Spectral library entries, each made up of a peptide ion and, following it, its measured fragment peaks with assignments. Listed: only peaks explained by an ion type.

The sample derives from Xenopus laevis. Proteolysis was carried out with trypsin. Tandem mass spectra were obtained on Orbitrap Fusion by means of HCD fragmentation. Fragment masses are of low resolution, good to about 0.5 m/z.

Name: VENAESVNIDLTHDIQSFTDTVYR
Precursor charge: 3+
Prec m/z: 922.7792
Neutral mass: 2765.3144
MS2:
136.01|100 Imm-Y
175.22|17 y1
201.16|34 a2
229.10|28 b2
343.19|26 b3
414.25|15 b4
538.32|15 y4
701.27|16 a7
962.41|16 y16++
1019.64|36 y17++
1069.24|17 y18++
1112.64|34 y19++
1116.50|16 y9
1168.28|16 y20-H2O++
1212.70|19 y21++
1269.67|29 y22++
1344.81|18 y11
//
Confidence in the match: 99%

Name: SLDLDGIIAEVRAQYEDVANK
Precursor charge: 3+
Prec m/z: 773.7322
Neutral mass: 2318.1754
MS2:
129.17|54 y1-H2O
136.08|18 Imm-Y
147.16|20 y1
173.07|100 a2
201.09|58 b2
244.15|21 y2-NH3
261.12|19 y2
316.17|44 b3
332.22|19 y3
401.18|20 a4
431.11|22 y4
714.29|16 b7
747.05|30 y13++
803.33|56 y14++
859.90|30 y15++
880.47|19 b9-H2O
888.94|23 y16++
945.77|42 y17++
1002.81|28 y18++
1060.12|88 y19++
//
Confidence in the match: 99%